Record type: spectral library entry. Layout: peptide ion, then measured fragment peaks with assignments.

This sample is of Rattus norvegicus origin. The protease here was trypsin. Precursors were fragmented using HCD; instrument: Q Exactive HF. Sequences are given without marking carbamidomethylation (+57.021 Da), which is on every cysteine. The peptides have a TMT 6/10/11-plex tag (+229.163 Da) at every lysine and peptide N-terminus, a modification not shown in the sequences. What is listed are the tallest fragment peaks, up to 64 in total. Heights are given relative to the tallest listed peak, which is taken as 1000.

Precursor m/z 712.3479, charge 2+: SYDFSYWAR
[102.056, 73];[110.072, 200];[120.081, 207] "immonium F";[136.076, 194] "immonium Y"
[158.093, 75] "y1-NH3+";[159.092, 275] "immonium W";[173.151, 57];[175.119, 371] "y1+"
[176.160, 81];[188.161, 58];[229.130, 62] "y2-NH3+";[230.171, 1000] "intact tag"
[248.181, 261];[289.209, 59] "a1+";[315.259, 194];[317.204, 78] "b1+"
[329.239, 96];[343.255, 347];[361.200, 100];[376.277, 404]
[415.210, 60];[433.301, 60];[473.331, 80];[475.185, 119]
[489.367, 77];[490.321, 134];[593.866, 90];[595.294, 278] "b3+"
[604.373, 165];[606.828, 73];[607.806, 167];[613.431, 55]
[619.361, 104];[631.400, 74];[636.067, 62];[636.396, 63]
[656.345, 62];[669.353, 61];[671.926, 195];[677.871, 65]
[679.904, 67];[698.875, 80];[702.913, 74];[703.428, 181]
[704.414, 65];[706.394, 233];[717.457, 103];[799.494, 151]
[800.497, 183];[804.479, 73];[811.392, 60] "b5-H2O+";[819.480, 73]
[829.399, 347] "b5+";[933.519, 131];[992.458, 143] "b6+";[1080.591, 259]
[1193.666, 60];[1194.533, 58];[1264.711, 150];[1265.733, 298]
[1266.710, 252];[1267.628, 180];[1268.701, 137];[1269.561, 117]
Conf.: 98%

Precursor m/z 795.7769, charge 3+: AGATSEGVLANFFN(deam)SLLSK
[107.967, 122];[120.081, 1000] "immonium F";[136.076, 248];[175.119, 103]
[183.149, 93];[186.113, 144];[211.144, 62];[214.107, 71]
[230.171, 218] "intact tag";[267.148, 76];[270.144, 94];[299.171, 105] "int. LAN"
[304.290, 135];[372.225, 77];[376.276, 444] "y1+";[402.210, 134]
[451.743, 152];[463.308, 552] "y2+";[483.724, 114];[492.726, 63]
[508.286, 152];[519.804, 58] "y7++";[523.347, 70];[530.317, 89] "b4+"
[533.253, 87];[535.249, 106];[543.806, 79];[548.327, 271]
[559.216, 101];[576.392, 426] "y3+";[617.342, 74] "b5+";[635.355, 354]
[648.355, 95];[674.359, 234];[682.315, 163];[689.484, 285] "y4+"
[690.477, 55];[693.141, 75];[746.387, 107] "b6+";[767.413, 59]
[769.347, 53];[770.400, 72];[776.505, 170] "y5+";[777.519, 79]
[782.429, 243];[797.490, 56];[803.409, 459] "b7+";[814.350, 52]
[874.487, 75] "a8+";[883.477, 54];[891.535, 464] "y6+";[902.481, 676] "b8+"
[929.485, 149];[1015.567, 224] "b9+";[1038.607, 376] "y7+";[1065.509, 77]
[1086.599, 155] "b10+";[1092.555, 103];[1128.494, 125];[1129.504, 131]
[1185.657, 74] "y8+";[1200.632, 121] "b11+";[1201.652, 56];[1229.534, 55]
Conf.: 99%